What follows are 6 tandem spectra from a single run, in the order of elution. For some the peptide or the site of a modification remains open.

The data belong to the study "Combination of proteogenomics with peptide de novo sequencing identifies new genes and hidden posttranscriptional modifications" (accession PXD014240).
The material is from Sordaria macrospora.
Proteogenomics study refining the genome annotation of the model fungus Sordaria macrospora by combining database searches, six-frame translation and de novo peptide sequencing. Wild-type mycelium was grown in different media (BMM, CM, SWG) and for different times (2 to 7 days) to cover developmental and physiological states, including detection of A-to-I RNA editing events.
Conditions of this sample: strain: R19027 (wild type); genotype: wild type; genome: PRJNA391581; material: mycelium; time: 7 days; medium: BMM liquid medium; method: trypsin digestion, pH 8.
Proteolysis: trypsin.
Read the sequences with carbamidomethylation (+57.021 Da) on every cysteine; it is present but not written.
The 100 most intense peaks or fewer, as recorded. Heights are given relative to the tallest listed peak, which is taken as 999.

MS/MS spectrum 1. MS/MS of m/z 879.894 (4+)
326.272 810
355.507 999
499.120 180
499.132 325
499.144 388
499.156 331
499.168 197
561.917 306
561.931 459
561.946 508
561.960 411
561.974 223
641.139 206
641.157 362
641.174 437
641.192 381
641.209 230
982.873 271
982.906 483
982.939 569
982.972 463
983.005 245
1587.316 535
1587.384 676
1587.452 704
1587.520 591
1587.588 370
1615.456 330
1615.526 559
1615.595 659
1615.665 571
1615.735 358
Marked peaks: none made
Peptide: no confident match

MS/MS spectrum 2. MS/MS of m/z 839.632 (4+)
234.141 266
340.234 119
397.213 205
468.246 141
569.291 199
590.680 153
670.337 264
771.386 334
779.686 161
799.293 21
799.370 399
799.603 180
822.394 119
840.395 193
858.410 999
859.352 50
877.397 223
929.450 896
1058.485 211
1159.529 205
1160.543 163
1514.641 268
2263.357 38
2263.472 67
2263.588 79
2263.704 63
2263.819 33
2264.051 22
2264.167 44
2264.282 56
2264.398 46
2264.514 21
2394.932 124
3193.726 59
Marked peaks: none made
Peptide: unknown

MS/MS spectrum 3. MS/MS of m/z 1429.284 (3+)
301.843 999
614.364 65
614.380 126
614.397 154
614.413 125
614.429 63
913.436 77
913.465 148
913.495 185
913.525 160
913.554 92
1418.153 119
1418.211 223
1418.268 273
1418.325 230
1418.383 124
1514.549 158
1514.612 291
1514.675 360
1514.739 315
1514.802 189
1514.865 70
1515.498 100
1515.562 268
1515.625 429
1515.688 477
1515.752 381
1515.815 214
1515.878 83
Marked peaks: none made
Peptide: no reliable match

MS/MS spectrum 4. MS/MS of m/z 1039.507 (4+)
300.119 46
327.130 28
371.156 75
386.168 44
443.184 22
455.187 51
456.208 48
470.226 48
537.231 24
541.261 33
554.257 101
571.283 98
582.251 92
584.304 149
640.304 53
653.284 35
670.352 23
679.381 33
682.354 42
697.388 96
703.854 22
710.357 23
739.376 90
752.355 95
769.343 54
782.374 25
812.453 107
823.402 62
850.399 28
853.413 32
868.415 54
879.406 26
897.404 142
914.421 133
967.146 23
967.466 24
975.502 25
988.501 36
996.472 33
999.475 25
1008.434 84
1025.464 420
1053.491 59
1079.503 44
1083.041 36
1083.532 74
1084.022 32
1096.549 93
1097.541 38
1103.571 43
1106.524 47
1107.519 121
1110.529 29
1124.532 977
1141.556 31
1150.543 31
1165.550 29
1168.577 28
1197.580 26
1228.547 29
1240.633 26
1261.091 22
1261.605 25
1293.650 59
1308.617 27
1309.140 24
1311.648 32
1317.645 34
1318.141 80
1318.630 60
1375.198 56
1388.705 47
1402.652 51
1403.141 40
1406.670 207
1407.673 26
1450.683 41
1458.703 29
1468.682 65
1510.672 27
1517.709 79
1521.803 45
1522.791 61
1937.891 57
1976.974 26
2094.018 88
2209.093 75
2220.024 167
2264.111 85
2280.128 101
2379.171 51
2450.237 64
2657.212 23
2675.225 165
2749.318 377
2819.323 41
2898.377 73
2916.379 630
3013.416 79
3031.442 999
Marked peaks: none made
Peptide: no confident match

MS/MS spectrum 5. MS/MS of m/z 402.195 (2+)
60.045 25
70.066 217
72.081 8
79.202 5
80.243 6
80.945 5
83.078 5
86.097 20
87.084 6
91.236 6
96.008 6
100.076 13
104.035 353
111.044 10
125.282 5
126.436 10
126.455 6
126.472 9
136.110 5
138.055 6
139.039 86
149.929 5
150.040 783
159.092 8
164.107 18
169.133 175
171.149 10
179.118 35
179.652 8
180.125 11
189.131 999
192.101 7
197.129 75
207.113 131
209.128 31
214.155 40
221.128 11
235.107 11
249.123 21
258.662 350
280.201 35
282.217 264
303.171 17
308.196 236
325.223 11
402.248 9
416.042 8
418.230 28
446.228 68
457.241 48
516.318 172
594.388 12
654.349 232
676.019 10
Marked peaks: none made
Peptide: not identified

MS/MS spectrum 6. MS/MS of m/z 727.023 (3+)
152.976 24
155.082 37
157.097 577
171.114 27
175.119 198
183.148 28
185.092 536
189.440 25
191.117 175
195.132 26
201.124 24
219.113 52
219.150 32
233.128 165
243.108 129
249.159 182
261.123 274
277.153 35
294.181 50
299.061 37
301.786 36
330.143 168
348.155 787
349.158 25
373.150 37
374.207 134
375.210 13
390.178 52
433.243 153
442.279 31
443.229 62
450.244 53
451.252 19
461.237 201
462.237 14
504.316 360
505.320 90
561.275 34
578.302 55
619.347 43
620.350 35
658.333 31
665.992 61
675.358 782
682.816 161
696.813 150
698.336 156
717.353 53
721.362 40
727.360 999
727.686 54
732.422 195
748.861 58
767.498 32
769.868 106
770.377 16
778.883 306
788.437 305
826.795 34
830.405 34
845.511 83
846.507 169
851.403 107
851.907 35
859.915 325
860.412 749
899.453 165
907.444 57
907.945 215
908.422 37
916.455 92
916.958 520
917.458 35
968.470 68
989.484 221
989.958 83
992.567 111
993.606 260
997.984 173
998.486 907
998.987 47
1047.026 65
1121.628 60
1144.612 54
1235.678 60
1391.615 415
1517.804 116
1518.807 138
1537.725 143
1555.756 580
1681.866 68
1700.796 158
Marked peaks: none made
Peptide: no confident match